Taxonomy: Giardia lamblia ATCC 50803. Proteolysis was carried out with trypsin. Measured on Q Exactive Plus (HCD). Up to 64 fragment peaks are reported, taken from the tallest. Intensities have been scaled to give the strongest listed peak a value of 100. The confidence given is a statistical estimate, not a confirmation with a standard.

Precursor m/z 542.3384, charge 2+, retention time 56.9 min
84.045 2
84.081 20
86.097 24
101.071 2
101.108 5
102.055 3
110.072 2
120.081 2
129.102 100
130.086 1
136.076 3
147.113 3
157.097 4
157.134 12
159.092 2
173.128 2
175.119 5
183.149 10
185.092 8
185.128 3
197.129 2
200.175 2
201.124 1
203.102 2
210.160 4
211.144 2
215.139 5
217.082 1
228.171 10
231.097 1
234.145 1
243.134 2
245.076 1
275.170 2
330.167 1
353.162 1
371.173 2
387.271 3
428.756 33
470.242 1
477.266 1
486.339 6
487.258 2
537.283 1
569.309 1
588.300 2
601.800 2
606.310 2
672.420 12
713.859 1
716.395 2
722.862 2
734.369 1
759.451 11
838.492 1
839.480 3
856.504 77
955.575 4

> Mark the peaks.
| m/z | ion |
|---|---|
| 175.12 | y1 +R |
| 387.27 | y3 +VL |
| 486.34 | y4 +V |
| 672.42 | y5 +W |
| 759.45 | y6 +S |
| 856.50 | y7 +P |
| 428.76 | y7++ |
| 955.58 | y8 +V |
| 228.17 | b2 +KV |
| 838.49 | y7-H2O |
| 839.48 | y7-NH3 |
| 210.16 | b2-H2O |
| 211.14 | b2-NH3 |
| 101.11 | a1 |
| 200.18 | a2 |
| 157.10 | int PS-CO |
| 185.09 | int PS |
| 197.13 | int VP |
| 353.16 | int PSW-H2O |
| 371.17 | int PSW |
| 470.24 | int VPSW |
| 569.31 | int PSWVV |
| 84.08 | immonium K-NH3 |
| 86.10 | immonium L/I |
| 159.09 | immonium W |

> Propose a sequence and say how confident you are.
KVPSWVVLR
Probability: 0.99

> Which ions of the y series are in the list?
y1, y3, y4, y5, y6, y7 and y8.